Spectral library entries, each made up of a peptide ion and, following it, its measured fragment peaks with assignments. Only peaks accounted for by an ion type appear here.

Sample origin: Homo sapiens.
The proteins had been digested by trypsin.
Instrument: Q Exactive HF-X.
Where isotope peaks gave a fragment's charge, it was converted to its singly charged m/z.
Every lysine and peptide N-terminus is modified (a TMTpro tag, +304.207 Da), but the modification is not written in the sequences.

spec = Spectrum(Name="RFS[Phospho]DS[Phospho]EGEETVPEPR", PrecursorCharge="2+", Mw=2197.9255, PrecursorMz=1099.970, data=[(112.087, 4, "imm. R-NH3"), (175.119, 18, "y1"), (255.145, 21, "y2-NH3"), (272.172, 100, "y2"), (461.316, 12, "b1"), (481.241, 8, "y4-NH3"), (498.268, 28, "y4"), (580.391, 5, "a2"), (597.336, 6, "y5"), (608.386, 4, "b2"), (677.407, 13, "b3-H3PO4"), (698.384, 11, "y6"), (792.434, 28, "b4-H3PO4"), (827.426, 10, "y7"), (1013.490, 12, "y9"), (1124.521, 4, "y10-H2O"), (1142.536, 7, "y10"), (1211.555, 31, "y11-H3PO4"), (1326.579, 6, "y12-H3PO4")])
Confidence in the match: near certain